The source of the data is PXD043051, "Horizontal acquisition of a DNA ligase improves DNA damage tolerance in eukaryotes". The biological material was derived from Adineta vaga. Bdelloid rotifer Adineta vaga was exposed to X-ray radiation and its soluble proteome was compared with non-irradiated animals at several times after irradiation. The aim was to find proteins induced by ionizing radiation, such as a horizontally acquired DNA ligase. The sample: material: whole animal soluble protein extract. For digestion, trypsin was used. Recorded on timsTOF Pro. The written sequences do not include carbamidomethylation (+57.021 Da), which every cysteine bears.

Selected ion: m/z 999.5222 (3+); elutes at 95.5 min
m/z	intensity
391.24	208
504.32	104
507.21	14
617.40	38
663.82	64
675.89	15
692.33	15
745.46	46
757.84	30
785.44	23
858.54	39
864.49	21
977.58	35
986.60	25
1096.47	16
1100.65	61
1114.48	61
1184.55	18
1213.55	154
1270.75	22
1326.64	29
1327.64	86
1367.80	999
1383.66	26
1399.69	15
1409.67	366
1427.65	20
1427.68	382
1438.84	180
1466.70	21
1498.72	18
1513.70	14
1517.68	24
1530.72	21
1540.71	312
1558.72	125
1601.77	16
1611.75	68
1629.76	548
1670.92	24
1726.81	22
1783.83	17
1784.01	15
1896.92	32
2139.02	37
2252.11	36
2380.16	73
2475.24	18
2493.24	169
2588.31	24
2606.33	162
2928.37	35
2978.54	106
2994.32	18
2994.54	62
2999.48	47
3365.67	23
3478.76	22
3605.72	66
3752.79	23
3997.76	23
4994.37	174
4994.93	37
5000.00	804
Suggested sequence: DLYDPTHGSKVLTMAPGLNQLQILPFK 90%
Precursor error: -13.1 ppm
Cleavages seen: 15 of 26
Peak annotations:
| m/z | ion |
|---|---|
| 1367.80 | y12 |
| 391.24 | y3 |
| 1438.84 | y13 |
| 2493.24 | b23 |
| 2606.33 | b24 |
| 504.32 | y4 |
| 2380.16 | b22 |
| 1100.65 | y9 |
| 745.46 | y6 |
| 858.54 | y7 |
| 617.40 | y5 |
| 2139.02 | b20 |
| 2252.11 | b21 |
| 1896.92 | b18 |
| 986.60 | y8 |
| 2588.31 | b24-H2O |
| 1670.92 | y15 |
| 785.44 | y14 2+ |
| 1270.75 | y11 |
| 2475.24 | b23-H2O |
| 1783.83 | b17 |
| 1784.01 | y16 |
| 675.89 | y12-NH3 2+ |
| 507.21 | b4 |